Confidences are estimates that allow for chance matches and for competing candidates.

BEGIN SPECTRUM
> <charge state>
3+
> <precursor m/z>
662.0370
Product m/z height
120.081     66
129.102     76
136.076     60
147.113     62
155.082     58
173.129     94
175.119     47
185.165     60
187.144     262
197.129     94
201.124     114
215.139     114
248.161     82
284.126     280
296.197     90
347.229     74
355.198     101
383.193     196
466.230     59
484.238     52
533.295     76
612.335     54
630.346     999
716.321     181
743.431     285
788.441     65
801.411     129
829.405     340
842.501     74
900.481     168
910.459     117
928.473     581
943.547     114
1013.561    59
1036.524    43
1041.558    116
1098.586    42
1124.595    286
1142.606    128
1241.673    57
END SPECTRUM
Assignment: TLDDRDIVITVLPGEVTK
Confidence: 99%
Mods: none | Chemical formula: C87H150N22O30 | Calculated mass: 1983.0888 Da | Error: +0.2 ppm | Matched intensity: 89% | Bonds covered: 12 of 17 | Observed mass: 1983.089 Da
Annotation: 147.113 y1, 248.161 y2, 347.229 y3, 533.295 y5, 630.346 y6, 743.431 y7, 842.501 y8, 943.547 y9, 215.139 b2, 716.321 b6, 829.405 b7, 928.473 b8, 1041.558 b9, 1142.606 b10, 1241.673 b11, 129.102 y1-H2O, 612.335 y6-H2O, 197.129 b2-H2O, 910.459 b8-H2O, 1124.595 b10-H2O, 187.144 a2, 801.411 a7, 900.481 a8, 1013.561 a9, 155.082 int. PG, 173.129 int. TV-CO, 201.124 int. TV, 284.126 int. PGE, 383.193 int. PGEV, 484.238 int. PGEVT

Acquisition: The study's record names Spodoptera frugiperda and Trichoplusia ni. Sample details: strain: Sf21; material: cells; extract: tryptic peptides, high pH reversed-phase prefractionated; method: MaxQuant Andromeda peak list, HCD FTMS. Protein digestion was performed with trypsin. The peak lists were processed by MaxQuant, which moves fragments of known charge to their 1+ m/z.